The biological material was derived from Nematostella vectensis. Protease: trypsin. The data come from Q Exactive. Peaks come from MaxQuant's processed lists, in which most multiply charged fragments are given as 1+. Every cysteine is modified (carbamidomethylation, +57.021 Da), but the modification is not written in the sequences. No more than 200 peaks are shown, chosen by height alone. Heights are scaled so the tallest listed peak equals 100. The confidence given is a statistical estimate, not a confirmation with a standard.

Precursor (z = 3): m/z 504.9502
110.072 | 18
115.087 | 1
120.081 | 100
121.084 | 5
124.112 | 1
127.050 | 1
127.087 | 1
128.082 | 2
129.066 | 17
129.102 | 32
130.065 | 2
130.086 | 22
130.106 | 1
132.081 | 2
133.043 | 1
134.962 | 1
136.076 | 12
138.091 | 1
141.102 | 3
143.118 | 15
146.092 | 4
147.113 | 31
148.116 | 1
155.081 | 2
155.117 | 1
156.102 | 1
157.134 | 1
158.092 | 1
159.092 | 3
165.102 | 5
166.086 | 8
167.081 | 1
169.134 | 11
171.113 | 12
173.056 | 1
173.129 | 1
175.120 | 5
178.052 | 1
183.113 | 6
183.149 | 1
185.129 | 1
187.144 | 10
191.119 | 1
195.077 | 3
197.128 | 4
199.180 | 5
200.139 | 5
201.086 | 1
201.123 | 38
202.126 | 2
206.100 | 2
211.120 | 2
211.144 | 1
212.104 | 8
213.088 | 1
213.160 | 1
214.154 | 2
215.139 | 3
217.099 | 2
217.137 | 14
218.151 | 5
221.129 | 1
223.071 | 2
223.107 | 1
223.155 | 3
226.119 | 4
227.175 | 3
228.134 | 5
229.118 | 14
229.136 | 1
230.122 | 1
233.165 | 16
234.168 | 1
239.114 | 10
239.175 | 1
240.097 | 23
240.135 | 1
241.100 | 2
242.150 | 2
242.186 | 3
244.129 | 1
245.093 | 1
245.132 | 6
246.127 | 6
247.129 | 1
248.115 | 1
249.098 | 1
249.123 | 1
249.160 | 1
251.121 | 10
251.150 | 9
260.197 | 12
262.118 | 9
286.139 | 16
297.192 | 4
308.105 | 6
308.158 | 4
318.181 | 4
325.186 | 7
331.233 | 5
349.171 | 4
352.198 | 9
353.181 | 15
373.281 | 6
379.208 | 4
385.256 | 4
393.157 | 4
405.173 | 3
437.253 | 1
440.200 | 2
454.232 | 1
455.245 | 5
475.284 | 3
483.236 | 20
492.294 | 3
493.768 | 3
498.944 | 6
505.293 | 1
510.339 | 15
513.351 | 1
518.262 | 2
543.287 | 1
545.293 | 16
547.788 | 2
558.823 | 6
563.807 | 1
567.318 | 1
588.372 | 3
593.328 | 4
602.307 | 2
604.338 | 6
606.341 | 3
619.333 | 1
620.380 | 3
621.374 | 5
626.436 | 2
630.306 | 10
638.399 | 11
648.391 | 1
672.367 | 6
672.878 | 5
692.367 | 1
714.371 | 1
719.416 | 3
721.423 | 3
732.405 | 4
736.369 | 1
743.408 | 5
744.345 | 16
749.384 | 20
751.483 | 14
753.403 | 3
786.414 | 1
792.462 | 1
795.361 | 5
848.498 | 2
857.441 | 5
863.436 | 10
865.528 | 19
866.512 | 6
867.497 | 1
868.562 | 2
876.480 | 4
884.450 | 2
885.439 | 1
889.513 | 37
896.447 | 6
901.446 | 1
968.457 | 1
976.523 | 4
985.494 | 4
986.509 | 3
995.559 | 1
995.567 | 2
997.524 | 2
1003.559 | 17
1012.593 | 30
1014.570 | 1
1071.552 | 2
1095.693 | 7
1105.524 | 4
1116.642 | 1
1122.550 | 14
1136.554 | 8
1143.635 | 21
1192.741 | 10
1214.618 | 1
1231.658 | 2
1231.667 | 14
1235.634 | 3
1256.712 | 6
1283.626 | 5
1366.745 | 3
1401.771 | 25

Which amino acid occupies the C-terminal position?
K, that is, lysine.

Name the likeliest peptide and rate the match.
QQIMFNLQHLIK
Confidence: 99%
Lower-ranked matches: n/a

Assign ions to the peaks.
  110.072 immonium H
  120.081 immonium F
  121.084 immonium F iso1
  129.102 y1-H2O
  130.086 y1-NH3
  130.106 y1-H2O iso1
  147.113 y1
  148.116 y1 iso1
  187.144 y3++
  199.180 int. LI-CO
  200.139 int. NL-CO
  214.154 int. QI-CO
  217.137 int. IM-CO
  223.155 int. HL-CO
  227.175 int. LI
  228.134 int. NL
  229.136 int. NL iso1
  239.114 b2-H2O
  240.097 b2-NH3
  241.100 b2-NH3 iso1
  242.150 int. QI
  242.186 y2-H2O
  245.132 int. IM
  251.150 int. HL
  260.197 y2
  262.118 int. FN
  352.198 b3-H2O
  353.181 b3-NH3
  373.281 y3
  379.208 int. LQH
  393.157 int. MFN
  483.236 b4-H2O
  492.294 int. LQHL
  498.944 p-H2O+++
  510.339 y4
  563.807 y9-NH3++
  621.374 y5-NH3
  630.306 b5-H2O
  638.399 y5
  744.345 b6-H2O
  751.483 y6
  848.498 y7-NH3
  857.441 b7-H2O
  865.528 y7
  985.494 b8-H2O
  995.567 y8-NH3
  1012.593 y8
  1122.550 b9-H2O
  1143.635 y9
  1235.634 b10-H2O
  1256.712 y10

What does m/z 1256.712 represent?
The ion y10 accounts for m/z 1256.712: the last 10 residues (IMFNLQHLIK), charge 1+.